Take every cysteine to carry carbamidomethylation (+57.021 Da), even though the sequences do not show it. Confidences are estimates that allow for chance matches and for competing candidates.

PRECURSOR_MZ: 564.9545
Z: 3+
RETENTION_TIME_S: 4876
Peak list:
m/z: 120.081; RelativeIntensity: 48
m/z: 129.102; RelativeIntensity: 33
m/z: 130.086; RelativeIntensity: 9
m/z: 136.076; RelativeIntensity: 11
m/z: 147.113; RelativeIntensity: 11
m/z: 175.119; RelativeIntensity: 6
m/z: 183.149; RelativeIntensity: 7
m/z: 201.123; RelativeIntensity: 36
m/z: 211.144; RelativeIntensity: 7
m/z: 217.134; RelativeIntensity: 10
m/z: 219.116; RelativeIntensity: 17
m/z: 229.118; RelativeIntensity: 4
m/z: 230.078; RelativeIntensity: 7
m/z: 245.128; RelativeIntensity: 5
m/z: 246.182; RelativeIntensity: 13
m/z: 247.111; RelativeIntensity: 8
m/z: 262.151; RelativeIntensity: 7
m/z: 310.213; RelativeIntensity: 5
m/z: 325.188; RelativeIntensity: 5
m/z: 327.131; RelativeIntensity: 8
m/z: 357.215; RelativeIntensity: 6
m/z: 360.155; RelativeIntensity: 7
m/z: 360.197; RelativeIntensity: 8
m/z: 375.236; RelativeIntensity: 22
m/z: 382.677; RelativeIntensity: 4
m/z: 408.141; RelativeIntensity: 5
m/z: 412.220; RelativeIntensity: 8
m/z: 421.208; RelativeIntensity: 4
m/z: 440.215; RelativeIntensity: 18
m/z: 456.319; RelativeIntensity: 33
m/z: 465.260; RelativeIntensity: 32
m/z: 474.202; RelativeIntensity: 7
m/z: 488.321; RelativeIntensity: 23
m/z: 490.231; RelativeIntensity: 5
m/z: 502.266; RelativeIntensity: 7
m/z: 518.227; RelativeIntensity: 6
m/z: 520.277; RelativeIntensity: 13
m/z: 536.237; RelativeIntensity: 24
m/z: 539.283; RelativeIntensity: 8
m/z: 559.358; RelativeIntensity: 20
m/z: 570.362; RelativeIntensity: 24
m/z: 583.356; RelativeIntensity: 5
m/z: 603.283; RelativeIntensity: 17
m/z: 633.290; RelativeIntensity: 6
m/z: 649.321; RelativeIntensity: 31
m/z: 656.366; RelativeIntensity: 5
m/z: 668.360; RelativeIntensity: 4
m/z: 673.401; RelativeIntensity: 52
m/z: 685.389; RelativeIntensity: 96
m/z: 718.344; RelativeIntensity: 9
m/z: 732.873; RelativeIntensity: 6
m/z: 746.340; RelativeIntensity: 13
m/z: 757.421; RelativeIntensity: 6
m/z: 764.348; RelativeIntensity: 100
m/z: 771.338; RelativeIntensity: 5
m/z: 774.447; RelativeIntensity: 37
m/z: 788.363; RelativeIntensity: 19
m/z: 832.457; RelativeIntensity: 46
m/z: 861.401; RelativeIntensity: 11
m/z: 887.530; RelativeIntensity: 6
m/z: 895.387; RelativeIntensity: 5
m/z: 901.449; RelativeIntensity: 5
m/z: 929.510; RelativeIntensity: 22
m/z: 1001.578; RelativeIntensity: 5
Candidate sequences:
1. DLKYEDPFDNPLVK (high)
Modifications: none; Formula: C78H117N17O25; Calculated mass: 1691.8407 Da; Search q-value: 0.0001; Precursor neutral mass: 1691.842 Da; Residues the ladder does not order: D1-L2, P11-L12
Identified fragments:
147.113  y1
246.182  y2
456.319  y4
570.362  y5
685.389  y6
832.457  y7
929.510  y8
465.260  y8(2+)
732.873  y12(2+)
229.118  b2
357.215  b3
520.277  b4
649.321  b5
764.348  b6
382.677  b6(2+)
861.401  b7
129.102  y1-18
130.086  y1-17
668.360  y6-17
502.266  b4-18
746.340  b6-18
201.123  a2
183.149  int. PL-28
211.144  int. PL
217.134  int. PF-28
230.078  int. DN
245.128  int. PF
310.213  int. PLV
325.188  int. NPL
327.131  int. DNP
360.155  int. DPF
408.141  int. YED
421.208  int. KYE
440.215  int. DNPL
474.202  int. PFDN
536.237  int. KYED
120.081  immonium F
136.076  immonium Y

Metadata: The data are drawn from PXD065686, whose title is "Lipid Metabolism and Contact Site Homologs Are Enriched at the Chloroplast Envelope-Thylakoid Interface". organism=Lathyrus oleraceus. Sample details: material: chloroplast membrane fraction; extract: sucrose gradient membrane fraction, in-gel tryptic digest. Proteins were proteolysed with trypsin. For these measurements the instrument was Orbitrap Eclipse.